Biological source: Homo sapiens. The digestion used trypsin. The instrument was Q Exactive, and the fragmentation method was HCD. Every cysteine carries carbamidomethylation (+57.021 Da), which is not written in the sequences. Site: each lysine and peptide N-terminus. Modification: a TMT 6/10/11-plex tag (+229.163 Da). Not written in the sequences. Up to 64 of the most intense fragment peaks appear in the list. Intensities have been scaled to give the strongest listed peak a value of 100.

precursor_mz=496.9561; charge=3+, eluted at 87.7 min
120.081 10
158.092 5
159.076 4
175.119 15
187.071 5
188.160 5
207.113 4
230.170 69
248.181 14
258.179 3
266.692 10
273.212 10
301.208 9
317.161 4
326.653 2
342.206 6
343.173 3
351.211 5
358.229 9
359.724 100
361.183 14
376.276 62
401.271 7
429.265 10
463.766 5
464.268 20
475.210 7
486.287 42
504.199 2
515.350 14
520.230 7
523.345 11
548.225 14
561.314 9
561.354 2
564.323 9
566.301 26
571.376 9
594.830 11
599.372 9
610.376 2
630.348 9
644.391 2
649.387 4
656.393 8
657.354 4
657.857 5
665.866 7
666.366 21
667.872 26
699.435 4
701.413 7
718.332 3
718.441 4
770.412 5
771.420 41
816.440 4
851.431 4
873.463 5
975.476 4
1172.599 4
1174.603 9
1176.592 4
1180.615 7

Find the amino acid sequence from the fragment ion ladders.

The precursor m/z of 496.9561 at charge 3+ translates to a neutral mass of 1487.846 Da.

b ions read from the N-terminal end; the starting point is a proton (1.007):
b1 301.208: +300.201 = A with the terminal +229.16
b2 358.229: +57.021 = G
b3 429.265: +71.036 = A
b4 486.287: +57.022 = G
b5 599.372: +113.085 = L/I
b6 656.393: +57.021 = G
b7 771.420: +115.027 = D
From: last b ion; to: whole peptide (MH+ - H2O); difference: 699.42 = a gap of unknown composition

From these steps alone: AGAGLGD[699.42 Da]. I and L are not distinguished.

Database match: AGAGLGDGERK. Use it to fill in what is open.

Gap 699.42 -> GERK[TMT6plex] (699.423)
Whole peptide: calculated 1487.846 Da, measured 1487.846.

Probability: 0.99
What each peak is:
ion	m/z
y1+	376.276
y2++	266.692
y4+	718.441
y4++	359.724
y10++	594.830
b1+	301.208
b2+	358.229
b3+	429.265
b4+	486.287
b5+	599.372
b6+	656.393
b7+	771.420
y2-NH3+	515.350
y2-NH3++	258.179
y3-NH3+	644.391
y4-NH3+	701.413
y4-NH3++	351.211
y5-NH3+	816.440
y6-NH3+	873.463
a1+	273.212
a3+	401.271
a5+	571.376
internal GE-CO	159.076
internal GE	187.071
internal GER	343.173
tag ion	230.170